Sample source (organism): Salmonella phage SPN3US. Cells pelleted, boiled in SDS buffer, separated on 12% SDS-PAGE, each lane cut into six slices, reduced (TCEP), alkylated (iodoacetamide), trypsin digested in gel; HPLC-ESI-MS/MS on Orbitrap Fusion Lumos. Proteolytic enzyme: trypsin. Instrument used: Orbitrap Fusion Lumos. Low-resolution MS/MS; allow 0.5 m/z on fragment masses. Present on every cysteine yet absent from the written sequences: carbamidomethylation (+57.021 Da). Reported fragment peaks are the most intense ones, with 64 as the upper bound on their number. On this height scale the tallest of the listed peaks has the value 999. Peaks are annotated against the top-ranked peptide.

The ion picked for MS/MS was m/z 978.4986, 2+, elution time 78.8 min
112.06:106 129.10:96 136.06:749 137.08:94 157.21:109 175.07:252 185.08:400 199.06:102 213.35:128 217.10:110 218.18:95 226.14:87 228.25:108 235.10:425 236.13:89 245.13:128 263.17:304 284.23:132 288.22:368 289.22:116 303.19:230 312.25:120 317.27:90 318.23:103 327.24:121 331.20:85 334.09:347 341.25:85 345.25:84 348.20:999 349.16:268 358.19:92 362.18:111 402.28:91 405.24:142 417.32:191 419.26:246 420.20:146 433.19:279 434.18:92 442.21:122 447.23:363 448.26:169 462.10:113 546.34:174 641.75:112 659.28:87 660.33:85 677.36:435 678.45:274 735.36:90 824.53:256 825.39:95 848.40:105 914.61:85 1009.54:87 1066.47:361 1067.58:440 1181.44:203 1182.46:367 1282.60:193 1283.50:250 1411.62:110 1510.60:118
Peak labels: 136.06 Imm-Y; 157.21 a2; 175.07 y1; 185.08 b2; 288.22 y2; 348.20 b3; 417.32 y3; 419.26 a4; 447.23 b4; 546.34 b5; 641.75 y11++; 659.28 y5-H2O; 677.36 y5; 824.53 y6; 825.39 y6 iso1; 1009.54 y8; 1066.47 y9; 1181.44 y10; 1282.60 y11
Call: IAYVVQTN(+0.98)GGQFPYELR
Confidence: 0.90
Modifications: deamidation on N8
Calculated mass: 1954.9789 Da
Mass error: +1.9 ppm
Share of listed intensity explained: 45%
Bonds covered: 13 of 16
Order not fixed by the main ion series: I1-A2, G10-Q11, P13-Y14